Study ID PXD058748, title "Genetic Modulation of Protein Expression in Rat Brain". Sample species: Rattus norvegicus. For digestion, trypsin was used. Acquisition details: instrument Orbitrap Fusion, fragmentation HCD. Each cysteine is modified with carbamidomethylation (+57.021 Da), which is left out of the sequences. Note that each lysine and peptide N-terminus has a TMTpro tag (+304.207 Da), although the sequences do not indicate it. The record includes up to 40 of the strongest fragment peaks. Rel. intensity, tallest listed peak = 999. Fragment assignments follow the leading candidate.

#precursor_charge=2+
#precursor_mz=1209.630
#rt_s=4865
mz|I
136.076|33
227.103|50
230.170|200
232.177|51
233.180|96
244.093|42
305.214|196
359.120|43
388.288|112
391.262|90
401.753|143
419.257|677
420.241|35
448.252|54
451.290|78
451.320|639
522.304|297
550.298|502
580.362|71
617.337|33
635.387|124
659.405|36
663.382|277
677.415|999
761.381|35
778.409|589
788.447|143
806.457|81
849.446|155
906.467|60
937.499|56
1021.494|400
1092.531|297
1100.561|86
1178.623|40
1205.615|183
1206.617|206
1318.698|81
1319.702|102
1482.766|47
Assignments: 136.076 Y immonium | 227.103 int EP | 244.093 int DAG | 305.214 intact tag | 359.120 int DAGD | 391.262 a1 | 419.257 b1 | 451.320 y1 | 522.304 a2 | 550.298 b2 | 580.362 y2 | 635.387 a3 | 659.405 y3-H2O | 663.382 b3 | 677.415 y3 | 761.381 b4-NH3 | 778.409 b4 | 788.447 y4-H2O | 806.457 y4 | 849.446 b5 | 906.467 b6 | 937.499 y5 | 1021.494 b7 | 1092.531 b8 | 1100.561 y6 | 1205.615 b9 | 1206.617 b9 13C | 1318.698 b10 | 1319.702 b10 13C
Top hit: NMIDAGDALIYMEPEK
Probability: 99%
Molecular formula: C94[13C]14H174N20[15N]4O33S2
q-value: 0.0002
Organism: Rattus norvegicus
Residues the ladder does not order: none